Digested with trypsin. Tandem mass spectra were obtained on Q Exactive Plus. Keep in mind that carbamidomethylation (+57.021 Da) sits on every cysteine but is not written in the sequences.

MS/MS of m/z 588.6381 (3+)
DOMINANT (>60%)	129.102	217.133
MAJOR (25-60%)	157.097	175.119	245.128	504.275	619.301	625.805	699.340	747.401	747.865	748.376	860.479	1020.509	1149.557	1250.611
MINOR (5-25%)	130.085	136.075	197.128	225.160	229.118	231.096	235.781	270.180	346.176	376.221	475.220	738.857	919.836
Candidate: GVLPFTECLKDTVER [secure]
Formula: C77H126N20O25S
Theoretical neutral mass: 1762.8924 Da
Share of listed intensity explained: 90%
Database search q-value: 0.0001
Protein: Phosphoglycerate mutase (PBANKA_0928100, A0A509ALW3)
Position in protein: 146-160
Interpreted peaks: 129.10 [a2] | 157.10 [b2] | 175.12 [y1] | 217.13 [int(PF-CO)] | 229.12 [int(VE)] | 231.10 [int(TE)] | 245.13 [int(PF)] | 270.18 [b3] | 346.18 [int(PFT)] | 475.22 [int(PFTE)] | 504.28 [y4] | 619.30 [y5] | 625.81 [y10²⁺] | 699.34 [y11²⁺] | 738.86 [y12-H2O²⁺] | 747.40 [y6] | 747.87 [y12²⁺] | 860.48 [y7] | 1020.51 [y8] | 1149.56 [y9] | 1250.61 [y10]